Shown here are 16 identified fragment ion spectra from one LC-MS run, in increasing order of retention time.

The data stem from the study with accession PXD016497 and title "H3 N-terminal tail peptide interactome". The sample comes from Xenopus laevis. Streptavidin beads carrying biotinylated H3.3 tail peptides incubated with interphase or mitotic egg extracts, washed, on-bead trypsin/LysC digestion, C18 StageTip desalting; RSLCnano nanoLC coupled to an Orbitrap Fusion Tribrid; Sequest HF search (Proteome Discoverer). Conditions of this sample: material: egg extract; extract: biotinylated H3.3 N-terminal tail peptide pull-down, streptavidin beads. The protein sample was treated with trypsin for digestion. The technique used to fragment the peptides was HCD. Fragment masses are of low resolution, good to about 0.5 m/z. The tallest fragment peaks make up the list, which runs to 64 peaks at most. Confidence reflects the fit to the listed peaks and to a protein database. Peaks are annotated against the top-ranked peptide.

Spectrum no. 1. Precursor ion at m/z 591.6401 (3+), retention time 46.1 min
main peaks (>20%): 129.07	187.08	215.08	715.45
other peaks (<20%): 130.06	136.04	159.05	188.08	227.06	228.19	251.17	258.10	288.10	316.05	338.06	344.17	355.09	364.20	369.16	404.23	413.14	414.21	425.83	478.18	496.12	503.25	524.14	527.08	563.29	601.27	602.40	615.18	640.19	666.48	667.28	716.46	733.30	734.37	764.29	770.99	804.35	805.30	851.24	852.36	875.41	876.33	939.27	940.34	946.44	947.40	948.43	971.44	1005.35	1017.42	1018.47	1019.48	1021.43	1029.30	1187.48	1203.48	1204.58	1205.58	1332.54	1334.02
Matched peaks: {"404.23": "y3+ +KEK", "503.25": "y4+ +V", "733.30": "y6+ +TE", "804.35": "y7+ +A", "875.41": "y8+ +A", "946.44": "y9+ +A", "1017.42": "y10+ +A", "1203.48": "y11+ +W", "602.40": "y11++", "1332.54": "y12+ +E", "715.45": "y13++ +P", "215.08": "b2+ +TL", "344.17": "b3+ +E", "129.07": "y1-H2O+", "258.10": "y2-H2O+", "615.18": "y5-NH3+", "770.99": "y14-H2O++", "187.08": "a2+", "413.14": "a4+", "159.05": "W immonium", "876.33": "y8+ isotope", "1204.58": "y11+ isotope"}
Peptide candidates:
  TLEPEWAAAATEVKEK, secure
Molecular formula: C79H125N19O27 | Explained intensity: 55% | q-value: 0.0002

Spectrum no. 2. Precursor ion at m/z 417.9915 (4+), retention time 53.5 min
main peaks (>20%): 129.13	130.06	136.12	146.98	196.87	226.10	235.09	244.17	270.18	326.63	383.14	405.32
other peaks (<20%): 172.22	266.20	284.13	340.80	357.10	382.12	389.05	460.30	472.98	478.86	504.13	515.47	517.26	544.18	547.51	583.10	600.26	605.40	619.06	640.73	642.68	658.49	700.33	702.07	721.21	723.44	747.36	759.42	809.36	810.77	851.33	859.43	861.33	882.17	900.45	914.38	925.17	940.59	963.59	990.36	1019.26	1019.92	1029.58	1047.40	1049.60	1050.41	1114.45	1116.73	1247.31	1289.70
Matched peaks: {"146.98": "y1+ +K", "244.17": "y2+ +P", "357.10": "y3+ +L", "504.13": "y4+ +F", "619.06": "y5+ +D", "747.36": "y6+ +K", "266.20": "b2+ +HK", "284.13": "b5++ +PGF", "340.80": "b6++ +L", "809.36": "b7+ +E", "405.32": "b7++", "583.10": "b10++ +LKD", "129.13": "y1-H2O+", "226.10": "y2-H2O+", "517.26": "b9-NH3++ or b9-H2O++"}
Peptide candidates:
  HKPGFLELKDFLPK, secure
Molecular formula: C81H125N19O19 | Explained intensity: 45% | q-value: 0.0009

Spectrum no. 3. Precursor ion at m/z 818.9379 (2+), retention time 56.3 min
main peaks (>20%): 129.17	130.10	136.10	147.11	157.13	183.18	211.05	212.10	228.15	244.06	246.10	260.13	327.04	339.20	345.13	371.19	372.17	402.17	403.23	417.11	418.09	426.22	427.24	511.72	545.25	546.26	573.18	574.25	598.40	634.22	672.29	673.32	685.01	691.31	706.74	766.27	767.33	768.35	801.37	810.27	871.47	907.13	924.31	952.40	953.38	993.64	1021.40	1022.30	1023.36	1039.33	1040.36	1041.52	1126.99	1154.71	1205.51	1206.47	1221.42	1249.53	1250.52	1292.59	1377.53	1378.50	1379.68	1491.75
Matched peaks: {"147.11": "y1+ +K", "260.13": "y2+ +L", "598.40": "y5+ +PLQ", "871.47": "y8+ +SVS", "244.06": "b2+ +RS", "766.27": "b6+", "952.40": "b8+ +SV", "1039.33": "b9+ +S", "1249.53": "b11+ +PL", "1377.53": "b12+ +Q", "634.22": "b5-NH3+", "1021.40": "b9-H2O+", "1022.30": "b9-NH3+", "129.17": "a1+ or y1-H2O+", "136.10": "Y immonium", "767.33": "b6+ isotope", "953.38": "b8+ isotope", "1040.36": "b9+ isotope", "1378.50": "b12+ isotope"}
Peptide candidates:
  RSYPFDSVSPLQLK, secure
Molecular formula: C75H117N19O22 | Explained intensity: 37% | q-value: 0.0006

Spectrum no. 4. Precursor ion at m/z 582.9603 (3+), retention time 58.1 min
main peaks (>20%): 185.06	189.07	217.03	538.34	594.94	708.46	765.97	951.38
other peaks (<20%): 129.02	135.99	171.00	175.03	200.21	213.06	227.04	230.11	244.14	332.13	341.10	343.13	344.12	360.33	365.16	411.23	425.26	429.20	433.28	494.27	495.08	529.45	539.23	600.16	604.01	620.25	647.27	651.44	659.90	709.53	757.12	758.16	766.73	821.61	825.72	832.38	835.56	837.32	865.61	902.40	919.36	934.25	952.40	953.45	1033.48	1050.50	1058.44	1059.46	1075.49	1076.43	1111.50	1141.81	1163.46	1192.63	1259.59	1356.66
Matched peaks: {"175.03": "y1+ +R", "425.26": "y6++", "1075.49": "y8+ +PE", "538.34": "y8++", "594.94": "y9++ +I", "651.44": "y10++ +L", "708.46": "y11++ +N", "765.97": "y12++ +D", "217.03": "b2+ +SE", "332.13": "b3+ +D", "832.38": "y6-NH3+", "1058.44": "y8-NH3+", "529.45": "y8-H2O++", "189.07": "a2+", "1059.46": "y8-NH3+ isotope", "1076.43": "y8+ isotope"}
Peptide candidates:
  SEDNLIPEEEFLRR, secure
Molecular formula: C75H119N21O27 | Explained intensity: 53% | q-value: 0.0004

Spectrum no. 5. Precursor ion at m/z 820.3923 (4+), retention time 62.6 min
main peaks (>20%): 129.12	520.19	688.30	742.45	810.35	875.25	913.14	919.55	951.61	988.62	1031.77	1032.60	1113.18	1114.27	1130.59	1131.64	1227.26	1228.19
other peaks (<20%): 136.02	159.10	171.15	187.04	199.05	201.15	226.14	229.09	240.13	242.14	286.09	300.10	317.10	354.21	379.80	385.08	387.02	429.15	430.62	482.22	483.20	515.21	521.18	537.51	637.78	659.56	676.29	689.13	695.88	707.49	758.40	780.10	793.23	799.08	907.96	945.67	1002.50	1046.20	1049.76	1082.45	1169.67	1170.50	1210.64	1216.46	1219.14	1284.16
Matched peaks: {"758.40": "y6+", "379.80": "y6++", "1002.50": "y8+ +ED", "537.51": "y9++ +A", "659.56": "y11++ +ED", "688.30": "y17+++", "1113.18": "y18++ +Y", "742.45": "y18+++", "1169.67": "y19++ +I", "1227.26": "y20++ +D", "875.25": "y22+++ +GI", "187.04": "b2+ +AD", "300.10": "b3+ +L", "1046.20": "b18++", "129.12": "y1-H2O+", "159.10": "a2+", "1031.77": "y17++ or y26+++", "136.02": "Y immonium"}
Peptide candidates:
  ADLQNNGIDIYPQKEFDEDAEDRLVNEK, secure
Molecular formula: C140H216N38O53 | Explained intensity: 37% | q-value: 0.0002

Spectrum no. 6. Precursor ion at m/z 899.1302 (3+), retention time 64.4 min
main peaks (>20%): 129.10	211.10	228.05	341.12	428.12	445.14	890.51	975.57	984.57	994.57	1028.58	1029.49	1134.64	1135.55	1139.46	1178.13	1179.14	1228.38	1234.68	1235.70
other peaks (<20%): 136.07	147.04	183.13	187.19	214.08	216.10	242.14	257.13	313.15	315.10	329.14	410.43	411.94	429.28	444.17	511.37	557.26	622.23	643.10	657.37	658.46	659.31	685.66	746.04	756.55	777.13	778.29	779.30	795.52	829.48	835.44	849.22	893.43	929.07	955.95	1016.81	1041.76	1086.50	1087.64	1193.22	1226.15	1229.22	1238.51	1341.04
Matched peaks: {"147.04": "y1+ +K", "445.14": "y4+ +AVQ", "657.37": "y6+ +PD", "329.14": "y6++", "1028.58": "y20++", "1086.50": "y21++ +D", "1134.64": "y22++ +P", "1178.13": "y23++ +S", "1234.68": "y24++ +I", "228.05": "b2+ +VQ", "341.12": "b3+ +I", "428.12": "b4+ +S", "257.13": "y2-H2O+", "211.10": "b2-NH3+", "622.23": "b6-H2O+", "313.15": "a3+", "658.46": "y6+ isotope"}
Peptide candidates:
  VQISPDSGGMPERIVSLTGNPDAVQK, probable
Molecular formula: C114H191N33O40S | Explained intensity: 39% | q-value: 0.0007

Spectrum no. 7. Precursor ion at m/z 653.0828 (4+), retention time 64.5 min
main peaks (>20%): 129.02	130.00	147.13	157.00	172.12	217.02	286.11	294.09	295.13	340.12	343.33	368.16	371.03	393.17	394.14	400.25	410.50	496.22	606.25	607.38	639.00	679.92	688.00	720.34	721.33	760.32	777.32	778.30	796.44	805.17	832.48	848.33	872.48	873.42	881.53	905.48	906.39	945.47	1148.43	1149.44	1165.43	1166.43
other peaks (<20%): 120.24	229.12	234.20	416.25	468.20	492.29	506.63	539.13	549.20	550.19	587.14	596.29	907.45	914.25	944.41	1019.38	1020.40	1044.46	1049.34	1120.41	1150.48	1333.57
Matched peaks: {"147.13": "y1+ +K", "294.09": "y2+ +F", "393.17": "y3+ +V", "492.29": "y4+ +V", "549.20": "y5+ +G", "606.25": "y6+ +G", "720.34": "y7+ +N", "777.32": "y8+ +G", "848.33": "y9+ +A", "905.48": "y10+ +G", "1333.57": "y14+", "157.00": "b2+ +VG", "286.11": "b3+ +E", "1019.38": "b9+", "1148.43": "b10+ +E", "639.00": "b11++ +K", "881.53": "b16++", "945.47": "b18++ +AG", "760.32": "y8-NH3+", "1120.41": "a10+", "129.02": "a2+ or y1-H2O+", "872.48": "b16-H2O++ or b8+", "1149.44": "b10+ isotope"}
Peptide candidates:
  VGELKDDDFEKVSELGAGNGGVVFK, secure
Molecular formula: C115H181N29O40 | Explained intensity: 50% | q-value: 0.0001

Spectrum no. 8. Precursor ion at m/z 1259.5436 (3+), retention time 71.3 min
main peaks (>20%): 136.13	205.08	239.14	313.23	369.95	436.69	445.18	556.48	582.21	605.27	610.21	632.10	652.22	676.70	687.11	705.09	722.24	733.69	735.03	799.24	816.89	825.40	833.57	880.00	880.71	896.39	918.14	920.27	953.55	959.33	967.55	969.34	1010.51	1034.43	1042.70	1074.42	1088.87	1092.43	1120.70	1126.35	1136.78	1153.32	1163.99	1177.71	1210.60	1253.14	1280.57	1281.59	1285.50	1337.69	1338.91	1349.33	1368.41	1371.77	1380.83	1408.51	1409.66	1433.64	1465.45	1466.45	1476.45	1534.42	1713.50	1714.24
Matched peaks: {"239.14": "y2+ +YG", "582.21": "y5+ +DDL", "969.34": "y8+ +EEE", "205.08": "b2+ +GF", "652.22": "b6+", "799.24": "b7+ +F", "896.39": "b8+ +P", "967.55": "b9+ +A", "605.27": "b12++ +GGQ", "1337.69": "b14+ +AG", "1408.51": "b15+ +A", "705.09": "b15++", "825.40": "b18++ +GPS", "918.14": "b20++ +QG", "953.55": "b21++ +A", "1010.51": "b23++ +GG", "1713.50": "b36++", "1088.87": "y34-H2O+++ or y34-NH3+++", "1280.57": "b13+ or b29++", "136.13": "Y immonium", "1409.66": "b15+ isotope"}
Peptide candidates:
  GFGSFRFPAGGQAGAGPSQGAGGGSDGSHFTEEEDDLYG, secure
Molecular formula: C162H226N46O60 | Explained intensity: 39% | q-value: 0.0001

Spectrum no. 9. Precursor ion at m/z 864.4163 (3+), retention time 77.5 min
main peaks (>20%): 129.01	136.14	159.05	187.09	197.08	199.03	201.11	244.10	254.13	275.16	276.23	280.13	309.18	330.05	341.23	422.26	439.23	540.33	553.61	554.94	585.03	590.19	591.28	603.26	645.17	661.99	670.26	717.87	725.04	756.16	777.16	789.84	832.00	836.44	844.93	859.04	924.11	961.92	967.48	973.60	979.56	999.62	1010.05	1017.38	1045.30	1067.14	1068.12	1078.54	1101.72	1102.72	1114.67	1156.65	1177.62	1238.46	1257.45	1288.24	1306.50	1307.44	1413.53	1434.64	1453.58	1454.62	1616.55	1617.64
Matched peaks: {"275.16": "y2+ +KK", "422.26": "y3+ +F", "590.19": "y5+ +PA", "1078.54": "y9+", "1177.62": "y10+ +V", "1306.50": "y11+ +E", "1453.58": "y12+ +F", "1616.55": "y13+ +Y", "973.60": "y16++ +SEL", "1017.38": "y17++ +S", "159.05": "b2+ +GT", "280.13": "b6++", "129.01": "y1-H2O+", "244.10": "a3+", "645.17": "y11-NH3++ or y11-H2O++", "136.14": "Y immonium", "591.28": "y5+ isotope", "1454.62": "y12+ isotope", "1617.64": "y13+ isotope"}
Peptide candidates:
  GTLSVTSSELYFEVEEDDPAFKK, secure
Molecular formula: C116H175N25O42 | Explained intensity: 33% | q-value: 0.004

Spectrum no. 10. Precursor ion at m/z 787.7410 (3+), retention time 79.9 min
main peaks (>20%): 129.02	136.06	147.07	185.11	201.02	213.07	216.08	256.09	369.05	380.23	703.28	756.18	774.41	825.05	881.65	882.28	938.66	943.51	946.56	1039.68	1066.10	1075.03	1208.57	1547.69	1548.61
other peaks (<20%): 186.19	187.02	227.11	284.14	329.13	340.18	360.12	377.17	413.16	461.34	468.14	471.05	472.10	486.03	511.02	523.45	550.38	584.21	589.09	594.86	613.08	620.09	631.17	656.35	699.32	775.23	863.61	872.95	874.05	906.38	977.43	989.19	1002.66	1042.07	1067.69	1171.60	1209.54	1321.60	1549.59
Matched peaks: {"147.07": "y1+ +K", "360.12": "y3+ +NV", "631.17": "y5+ +RD", "946.56": "y7+ +EW", "1208.57": "y9+ +FD", "1321.60": "y10+ +L", "1547.69": "y12+ +PE", "774.41": "y12++", "825.05": "y13++ +T", "550.38": "y13+++", "882.28": "y14++ +N", "938.66": "y15++ +L", "989.19": "y16++ +T", "1039.68": "y17++ +T", "1075.03": "y18++ +A", "213.07": "b2+ +IV", "284.14": "b3+ +A", "129.02": "y1-H2O+", "872.95": "y14-H2O++", "1066.10": "y18-H2O++", "699.32": "b13-H2O++", "185.11": "a2+", "256.09": "a3+", "1209.54": "y9+ isotope", "1548.61": "y12+ isotope"}
Peptide candidates:
  IVATTLNTPELFDEWRDNVK, secure
Molecular formula: C106H165N27O34 | Explained intensity: 55% | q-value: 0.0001

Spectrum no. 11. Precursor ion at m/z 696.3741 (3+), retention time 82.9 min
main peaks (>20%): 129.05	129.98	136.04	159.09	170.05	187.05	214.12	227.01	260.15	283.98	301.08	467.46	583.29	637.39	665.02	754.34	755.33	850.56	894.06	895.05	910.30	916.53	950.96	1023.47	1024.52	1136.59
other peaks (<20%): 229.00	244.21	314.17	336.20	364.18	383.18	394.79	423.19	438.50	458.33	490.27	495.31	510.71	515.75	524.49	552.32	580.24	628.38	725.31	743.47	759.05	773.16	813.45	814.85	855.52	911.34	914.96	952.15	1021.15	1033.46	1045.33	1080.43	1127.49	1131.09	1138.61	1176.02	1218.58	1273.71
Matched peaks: {"260.15": "y2+ +LK", "423.19": "y3+ +Y", "754.34": "y6+ +PFS", "910.30": "y8+ +GV", "1023.47": "y9+ +L", "1136.59": "y10+ +L", "1273.71": "y11+ +H", "637.39": "y11++", "850.56": "y15++", "894.06": "y16++ +S", "950.96": "y17++ +N", "301.08": "b2+ +WN", "914.96": "b16++", "129.05": "y1-H2O+", "580.24": "b10-H2O++", "136.04": "Y immonium", "159.09": "W immonium", "755.33": "y6+ isotope", "1024.52": "y9+ isotope"}
Peptide candidates:
  WNSGQQLHLLGVPFSYLK, secure
Molecular formula: C99H147N25O25 | Explained intensity: 42% | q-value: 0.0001

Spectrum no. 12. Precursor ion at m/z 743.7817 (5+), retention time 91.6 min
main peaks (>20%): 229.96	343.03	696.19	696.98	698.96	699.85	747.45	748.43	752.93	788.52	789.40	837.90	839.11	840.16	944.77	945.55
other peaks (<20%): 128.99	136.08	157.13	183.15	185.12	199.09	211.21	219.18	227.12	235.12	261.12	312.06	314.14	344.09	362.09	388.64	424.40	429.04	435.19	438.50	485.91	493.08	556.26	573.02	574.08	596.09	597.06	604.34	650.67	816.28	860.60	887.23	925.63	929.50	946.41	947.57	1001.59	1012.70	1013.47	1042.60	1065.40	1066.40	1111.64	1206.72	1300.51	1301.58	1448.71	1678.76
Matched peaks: {"435.19": "y3+ +FIR", "388.64": "y6++ +PED", "1065.40": "y9+ +TST", "698.96": "y12++ +PPH", "747.45": "y13++ +P", "185.12": "b2+ +AL", "314.14": "b3+ +E", "752.93": "b13++", "788.52": "b14++ +A", "837.90": "b15++ +V", "1111.64": "b20++", "597.06": "y16-H2O+++", "424.40": "b8-H2O++", "157.13": "a2+ or y1-H2O+", "1066.40": "y9+ isotope"}
Peptide candidates:
  ALEATIEHIRQELAVFSSPEPPPHTSTPEDFIR, secure
Molecular formula: C166H256N44O53 | Explained intensity: 34% | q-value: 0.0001

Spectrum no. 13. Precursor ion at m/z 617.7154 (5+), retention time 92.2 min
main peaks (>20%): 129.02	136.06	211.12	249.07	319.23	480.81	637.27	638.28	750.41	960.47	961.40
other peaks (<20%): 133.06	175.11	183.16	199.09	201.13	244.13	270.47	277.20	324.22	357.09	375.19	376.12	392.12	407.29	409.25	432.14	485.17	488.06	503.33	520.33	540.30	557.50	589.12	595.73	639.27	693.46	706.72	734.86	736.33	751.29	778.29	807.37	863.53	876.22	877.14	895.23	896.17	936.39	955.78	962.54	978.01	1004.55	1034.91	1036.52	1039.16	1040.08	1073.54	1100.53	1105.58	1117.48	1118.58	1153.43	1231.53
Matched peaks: {"175.11": "y1+ +R", "540.30": "y4+ +HEV", "637.27": "y5+ +P", "319.23": "y5++", "750.41": "y6+ +L", "863.53": "y7+ +L", "432.14": "y7++", "960.47": "y8+ +P", "480.81": "y8++", "1073.54": "y9+ +L", "693.46": "y12++ +IAK", "557.50": "y14+++ +FH", "595.73": "y15+++ +D", "1039.16": "y17++ +YE", "277.20": "b2+ +YL", "392.12": "b3+ +D", "895.23": "b7+", "1153.43": "b9-H2O+", "249.07": "a2+", "136.06": "Y immonium", "638.28": "y5+ isotope", "751.29": "y6+ isotope", "896.17": "b7+ isotope", "961.40": "y8+ isotope"}
Peptide candidates:
  YLDQMEDLYEDFHIAKLPLLPHEVR, secure
Molecular formula: C142H214N34O41S | Explained intensity: 61% | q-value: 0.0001

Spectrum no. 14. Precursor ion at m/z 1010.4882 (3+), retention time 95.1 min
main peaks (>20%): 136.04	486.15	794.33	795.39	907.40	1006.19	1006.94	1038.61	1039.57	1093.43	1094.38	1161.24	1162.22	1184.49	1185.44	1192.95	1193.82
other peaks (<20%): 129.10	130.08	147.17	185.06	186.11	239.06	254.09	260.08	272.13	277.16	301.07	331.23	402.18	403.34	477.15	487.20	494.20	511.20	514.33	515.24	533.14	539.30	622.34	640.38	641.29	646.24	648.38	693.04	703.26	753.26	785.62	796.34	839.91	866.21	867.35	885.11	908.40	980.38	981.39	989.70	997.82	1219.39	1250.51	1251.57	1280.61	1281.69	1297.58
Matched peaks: {"147.17": "y1+ +K", "260.08": "y2+ +L", "331.23": "y3+ +A", "494.20": "y4+ +Y", "622.34": "y5+ +Q", "794.33": "y7+ +GD", "907.40": "y8+ +L", "511.20": "y9++ +N", "1184.49": "y10+ +Y", "1297.58": "y11+ +L", "1192.95": "y20++", "239.06": "b2+ +TH", "402.18": "b3+ +Y", "533.14": "b4+ +M", "646.24": "b5+ +I", "703.26": "b6+ +G", "980.38": "b8+ +YN", "1093.43": "b9+ +L", "785.62": "b13++", "129.10": "y1-H2O+", "477.15": "y4-NH3+", "1280.61": "y11-NH3+", "136.04": "Y immonium", "908.40": "y8+ isotope", "981.39": "b8+ isotope", "1094.38": "b9+ isotope", "1185.44": "y10+ isotope", "1281.69": "y11-NH3+ isotope"}
Peptide candidates:
  THYMIGYNLPSYEYLYNLGDQYALK, secure
Molecular formula: C142H201N31O41S | Explained intensity: 41% | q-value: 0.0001

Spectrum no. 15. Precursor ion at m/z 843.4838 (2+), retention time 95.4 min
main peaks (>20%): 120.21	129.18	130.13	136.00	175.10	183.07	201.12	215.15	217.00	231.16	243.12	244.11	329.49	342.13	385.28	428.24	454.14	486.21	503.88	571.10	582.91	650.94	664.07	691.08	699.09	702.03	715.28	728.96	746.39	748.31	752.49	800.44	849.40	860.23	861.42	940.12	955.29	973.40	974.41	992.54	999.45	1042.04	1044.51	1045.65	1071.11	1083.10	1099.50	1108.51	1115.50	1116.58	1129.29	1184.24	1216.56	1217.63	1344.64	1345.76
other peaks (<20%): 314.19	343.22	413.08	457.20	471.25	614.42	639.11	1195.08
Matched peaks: {"175.10": "y1+ +R", "385.28": "y3+ +PL", "486.21": "y4+ +T", "746.39": "y6+ +FL", "860.23": "y7+ +N", "973.40": "y8+ +I", "1044.51": "y9+ +A", "1115.50": "y10+ +A", "1216.56": "y11+ +T", "1344.64": "y12+ +Q", "243.12": "b2+ +EL", "342.13": "b3+ +V", "571.10": "b5+ +QT", "215.15": "a2+", "314.19": "a3+", "120.21": "F immonium", "861.42": "y7+ isotope", "1045.65": "y9+ isotope", "1116.58": "y10+ isotope", "1217.63": "y11+ isotope", "1345.76": "y12+ isotope"}
Peptide candidates:
  ELVQTAAINFLTPLR, secure
Molecular formula: C77H128N20O22 | Explained intensity: 48% | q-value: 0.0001

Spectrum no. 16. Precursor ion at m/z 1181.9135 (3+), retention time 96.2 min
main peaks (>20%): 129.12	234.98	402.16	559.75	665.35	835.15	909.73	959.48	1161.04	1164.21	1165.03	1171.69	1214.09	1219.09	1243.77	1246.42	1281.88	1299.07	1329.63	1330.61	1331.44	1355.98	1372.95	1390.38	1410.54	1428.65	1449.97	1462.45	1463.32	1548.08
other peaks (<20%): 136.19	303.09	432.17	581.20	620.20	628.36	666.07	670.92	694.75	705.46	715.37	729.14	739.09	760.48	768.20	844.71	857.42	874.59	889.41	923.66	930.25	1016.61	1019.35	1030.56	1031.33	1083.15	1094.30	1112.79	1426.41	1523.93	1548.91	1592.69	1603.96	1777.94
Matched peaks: {"303.09": "y2+ +RK", "402.16": "y3+ +V", "628.36": "y5+ +II", "715.37": "y6+ +S", "959.48": "y8+ +DE", "1030.56": "y9+ +A", "581.20": "y10++ +M", "1329.63": "y12+ +PA", "665.35": "y12++", "1428.65": "y13+ +V", "889.41": "y17++", "1164.21": "y23++", "1214.09": "y24++ +V", "1299.07": "y26++ +AV", "1548.08": "y31++", "234.98": "b2+ +M[+15.9949]S", "620.20": "b6+", "835.15": "b8+ +SQ", "1019.35": "b10+ +IA", "559.75": "b11++ +V", "129.12": "y1-H2O+", "432.17": "b4-H2O+", "1330.61": "y12+ isotope"}
Peptide candidates:
  M[+15.9949]SSQGISQIAVVMGSCTAGGAYVPAMADESIIVRK, secure
Molecular formula: C149H251N41O50S4 | Explained intensity: 45% | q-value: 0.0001